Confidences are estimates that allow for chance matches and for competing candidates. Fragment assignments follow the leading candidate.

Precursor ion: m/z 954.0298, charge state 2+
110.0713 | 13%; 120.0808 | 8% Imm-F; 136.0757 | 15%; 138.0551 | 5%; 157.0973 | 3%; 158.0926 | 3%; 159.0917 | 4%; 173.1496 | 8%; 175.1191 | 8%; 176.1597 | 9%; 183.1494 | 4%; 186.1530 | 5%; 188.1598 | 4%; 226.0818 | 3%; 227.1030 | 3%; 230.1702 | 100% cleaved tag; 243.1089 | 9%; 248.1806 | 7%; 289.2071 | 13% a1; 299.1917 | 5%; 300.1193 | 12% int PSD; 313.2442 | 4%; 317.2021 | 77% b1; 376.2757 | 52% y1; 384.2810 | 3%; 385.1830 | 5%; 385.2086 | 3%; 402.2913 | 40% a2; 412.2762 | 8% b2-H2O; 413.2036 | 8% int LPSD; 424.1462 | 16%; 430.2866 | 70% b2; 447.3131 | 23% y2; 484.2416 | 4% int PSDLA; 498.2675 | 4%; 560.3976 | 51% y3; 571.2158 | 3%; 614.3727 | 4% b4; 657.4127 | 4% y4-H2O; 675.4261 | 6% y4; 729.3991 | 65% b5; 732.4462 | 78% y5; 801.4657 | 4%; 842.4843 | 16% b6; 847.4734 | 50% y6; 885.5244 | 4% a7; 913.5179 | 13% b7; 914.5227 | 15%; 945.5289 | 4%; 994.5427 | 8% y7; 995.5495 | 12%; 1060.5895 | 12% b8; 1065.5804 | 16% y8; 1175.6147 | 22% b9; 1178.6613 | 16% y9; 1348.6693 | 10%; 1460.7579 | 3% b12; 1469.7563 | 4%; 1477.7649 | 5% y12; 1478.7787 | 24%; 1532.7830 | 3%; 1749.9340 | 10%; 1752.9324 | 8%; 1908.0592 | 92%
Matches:
  (tmt)-SLPSDLAFN(deam)GDLAK(tmt) | confident
PTMs: a TMT 6/10/11-plex tag on the N-terminus, deamidation on N9 and a TMT 6/10/11-plex tag on K14 | Elemental formula: C80[13C]8H141N17[15N]2O27 | Calculated mass: 1906.0453 Da | Bonds covered: 12 of 13 | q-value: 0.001 | Taxon: Homo sapiens | Precursor neutral mass: 1906.045 Da | Residues whose order the peaks leave open: P3-S4

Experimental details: The sample originates from Homo sapiens. Recorded for this sample: material: esophageal biopsy; multiplexed: Barrett's esophagus, paired adjacent normal and non-Barrett's control biopsies. The sample was digested using trypsin. Acquired on Q Exactive HF-X. Fragment m/z values are singly charged equivalents where a charge could be assigned, and as recorded otherwise.